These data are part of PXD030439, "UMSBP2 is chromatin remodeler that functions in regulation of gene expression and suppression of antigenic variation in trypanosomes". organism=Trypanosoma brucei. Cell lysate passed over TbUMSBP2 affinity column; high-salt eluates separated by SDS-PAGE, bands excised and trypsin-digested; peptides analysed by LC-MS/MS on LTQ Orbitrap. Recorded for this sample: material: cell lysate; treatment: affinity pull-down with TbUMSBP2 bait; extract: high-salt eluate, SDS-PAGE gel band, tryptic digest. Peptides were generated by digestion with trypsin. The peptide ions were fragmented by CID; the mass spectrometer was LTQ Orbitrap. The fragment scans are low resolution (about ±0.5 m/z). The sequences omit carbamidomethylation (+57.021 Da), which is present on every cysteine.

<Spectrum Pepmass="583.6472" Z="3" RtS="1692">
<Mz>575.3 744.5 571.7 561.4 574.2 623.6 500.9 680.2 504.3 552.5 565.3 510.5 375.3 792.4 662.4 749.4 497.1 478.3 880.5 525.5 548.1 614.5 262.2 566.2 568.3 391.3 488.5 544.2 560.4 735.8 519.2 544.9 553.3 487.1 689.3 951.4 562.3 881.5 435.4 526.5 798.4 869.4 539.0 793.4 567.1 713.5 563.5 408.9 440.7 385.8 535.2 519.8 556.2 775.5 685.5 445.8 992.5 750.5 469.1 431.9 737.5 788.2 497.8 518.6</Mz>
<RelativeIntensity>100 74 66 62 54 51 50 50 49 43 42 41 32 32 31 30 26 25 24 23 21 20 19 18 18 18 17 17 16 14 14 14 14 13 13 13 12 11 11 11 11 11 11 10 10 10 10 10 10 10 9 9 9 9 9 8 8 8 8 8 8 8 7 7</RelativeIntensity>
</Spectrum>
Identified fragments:
- y2, 262.2
- y7(2+), 375.3
- y3, 391.3
- y8-H2O(2+), 431.9
- b8(2+), 435.4
- y8(2+), 440.7
- b9(2+), 500.9
- y4, 504.3
- b5-H2O, 568.3
- y5, 575.3
- b12-H2O(2+), 614.5
- b12(2+), 623.6
- y6, 662.4
- b13(2+), 680.2
- b6, 685.5
- b14(2+), 744.5
- y7, 749.4
- y7 M+1, 750.5
- b15(2+), 788.2
- b7, 798.4
- y8, 880.5
- y8 M+1, 881.5
- y9, 951.4
Proposed peptides:
1. KKEEAVLAMSSALESR - 0.99
Modifications: none | Formula: C73H129N21O26S | Explained intensity: 46% | Bonds covered: 10 of 15 | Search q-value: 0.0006 | Protein match: Uncharacterized protein (Tb06.30P15.360, Q586H9) | Residues: 184-199 | Organism: Trypanosoma brucei | Measured neutral mass: 1747.920 Da